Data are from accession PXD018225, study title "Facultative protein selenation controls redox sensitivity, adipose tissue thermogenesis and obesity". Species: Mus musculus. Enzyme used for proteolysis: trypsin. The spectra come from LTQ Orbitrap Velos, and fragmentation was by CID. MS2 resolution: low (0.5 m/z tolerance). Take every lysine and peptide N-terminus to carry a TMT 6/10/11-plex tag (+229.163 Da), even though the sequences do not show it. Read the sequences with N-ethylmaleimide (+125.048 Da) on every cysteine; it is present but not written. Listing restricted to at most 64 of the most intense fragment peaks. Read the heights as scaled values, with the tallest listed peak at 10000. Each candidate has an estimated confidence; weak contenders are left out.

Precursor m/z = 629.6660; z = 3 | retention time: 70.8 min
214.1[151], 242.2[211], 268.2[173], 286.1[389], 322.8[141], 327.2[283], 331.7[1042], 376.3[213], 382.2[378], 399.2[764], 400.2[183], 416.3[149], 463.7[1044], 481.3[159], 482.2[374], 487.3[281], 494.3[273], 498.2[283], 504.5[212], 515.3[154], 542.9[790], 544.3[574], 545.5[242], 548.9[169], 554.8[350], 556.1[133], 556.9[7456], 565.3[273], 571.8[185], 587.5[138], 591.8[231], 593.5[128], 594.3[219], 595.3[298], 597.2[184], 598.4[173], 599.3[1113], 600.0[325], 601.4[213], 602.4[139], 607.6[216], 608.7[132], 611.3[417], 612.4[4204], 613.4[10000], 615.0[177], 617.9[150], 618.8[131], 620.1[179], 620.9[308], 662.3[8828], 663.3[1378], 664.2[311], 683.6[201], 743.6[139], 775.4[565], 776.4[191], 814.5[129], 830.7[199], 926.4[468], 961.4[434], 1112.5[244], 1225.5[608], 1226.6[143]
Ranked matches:
1. HDFPAEWIPATFAR, 99%
Modifications: only the fixed ones
Chemical formula: C87[13C]4H128N21[15N]O22
Monoisotopic mass: 1885.9678 Da
Explained intensity: 70%
Cleavages seen: 7 of 13
From protein: Molybdate-anion transporter (Mfsd5, Q921Y4)
Precursor neutral mass: 1885.976 Da
What each peak is:
m/z 331.7: y6++
m/z 399.2: b5++
m/z 463.7: b6++
m/z 482.2: b2
m/z 494.3: y4
m/z 556.9: b7++
m/z 565.3: y5
m/z 611.3: b3-H2O
m/z 613.4: b8++
m/z 620.9: y11-H2O++
m/z 662.3: y6
m/z 663.3: y6 M+1
m/z 775.4: y7
m/z 776.4: y7 M+1
m/z 926.4: b6
m/z 961.4: y8
m/z 1112.5: b7
m/z 1225.5: b8
m/z 1226.6: b8 M+1